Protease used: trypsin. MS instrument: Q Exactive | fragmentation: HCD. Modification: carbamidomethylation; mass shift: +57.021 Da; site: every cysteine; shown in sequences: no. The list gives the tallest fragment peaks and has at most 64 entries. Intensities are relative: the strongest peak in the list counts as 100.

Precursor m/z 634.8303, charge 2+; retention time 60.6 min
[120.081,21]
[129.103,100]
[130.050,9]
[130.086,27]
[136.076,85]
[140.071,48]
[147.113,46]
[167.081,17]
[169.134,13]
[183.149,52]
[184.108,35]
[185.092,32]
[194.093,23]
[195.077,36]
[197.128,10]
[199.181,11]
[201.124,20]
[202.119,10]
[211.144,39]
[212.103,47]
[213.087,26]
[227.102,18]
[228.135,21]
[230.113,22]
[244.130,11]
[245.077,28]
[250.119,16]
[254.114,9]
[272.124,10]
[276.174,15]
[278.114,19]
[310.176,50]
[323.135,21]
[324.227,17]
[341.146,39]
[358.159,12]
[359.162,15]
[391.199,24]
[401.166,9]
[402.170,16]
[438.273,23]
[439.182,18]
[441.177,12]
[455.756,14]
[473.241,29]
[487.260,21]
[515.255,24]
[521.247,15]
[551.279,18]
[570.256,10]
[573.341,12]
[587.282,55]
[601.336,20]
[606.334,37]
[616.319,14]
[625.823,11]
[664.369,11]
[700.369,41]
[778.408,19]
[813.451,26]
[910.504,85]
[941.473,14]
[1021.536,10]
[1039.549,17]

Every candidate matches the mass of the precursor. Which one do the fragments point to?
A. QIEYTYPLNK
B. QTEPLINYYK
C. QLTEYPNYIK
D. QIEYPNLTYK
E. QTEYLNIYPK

Answer: B (QTEPLINYYK). b and y ions with a match: 1 for A, 10 for B, 1 for C, 2 for D and 6 for E.

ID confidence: firm, 99%
Peak labels: 129.103 -> y1-18; 130.086 -> y1-17; 136.076 -> imm(Y); 147.113 -> y1; 183.149 -> internal PL-28; 202.119 -> a2; 211.144 -> internal PL; 212.103 -> b2-18; 213.087 -> b2-17; 227.102 -> internal EP; 228.135 -> internal IN; 230.113 -> b2; 250.119 -> internal NY-28; 278.114 -> internal NY; 310.176 -> y2; 324.227 -> internal PLI; 341.146 -> b3-18; 391.199 -> internal INY; 438.273 -> internal PLIN; 439.182 -> b4-17; 441.177 -> internal NYY; 455.756 -> y7^2; 473.241 -> y3; 551.279 -> b5-18; 570.256 -> y4-17; 587.282 -> y4; 601.336 -> internal PLINY; 625.823 -> parent-18^2; 664.369 -> b6-18; 700.369 -> y5; 778.408 -> b7-18; 813.451 -> y6; 910.504 -> y7; 941.473 -> b8-18; 1021.536 -> y8-18; 1039.549 -> y8